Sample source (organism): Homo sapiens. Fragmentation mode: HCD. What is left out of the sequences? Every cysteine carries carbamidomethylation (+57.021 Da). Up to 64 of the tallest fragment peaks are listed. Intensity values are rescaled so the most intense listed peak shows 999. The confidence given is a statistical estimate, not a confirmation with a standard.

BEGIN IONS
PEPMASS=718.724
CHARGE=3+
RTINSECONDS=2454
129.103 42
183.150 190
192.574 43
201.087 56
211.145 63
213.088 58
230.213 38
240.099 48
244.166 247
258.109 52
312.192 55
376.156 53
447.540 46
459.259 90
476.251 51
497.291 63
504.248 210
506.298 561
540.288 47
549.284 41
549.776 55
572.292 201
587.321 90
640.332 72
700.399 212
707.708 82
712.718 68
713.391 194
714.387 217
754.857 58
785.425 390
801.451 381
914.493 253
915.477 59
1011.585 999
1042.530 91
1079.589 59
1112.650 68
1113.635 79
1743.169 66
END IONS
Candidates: {"KEM(ox)VPLAEQTPLTLQSQPK": "99%"}
Monoisotopic mass: 2153.1402 Da
Share of listed intensity explained: 79%
Source protein: Zinc finger and SCAN domain-containing protein 9 (ZSCAN9, O15535)
Protein positions: 153-171
Observed mass: 2153.150 Da
Interpreted peaks:
129.103: y1-18
183.150: int. PL-28
201.087: int. AE
211.145: int. PL
240.099: int. EQ-18
244.166: y2
258.109: int. EQ
312.192: int. TPL
376.156: int. EM(ox)V
459.259: y4
497.291: y9-18^2
504.248: b4
506.298: y9^2
572.292: b10^2
587.321: y5
640.332: int. PLAEQT
700.399: y6
712.718: p-18^3
714.387: b6
785.425: b7
801.451: y7
1011.585: y9
1042.530: b9
1112.650: y10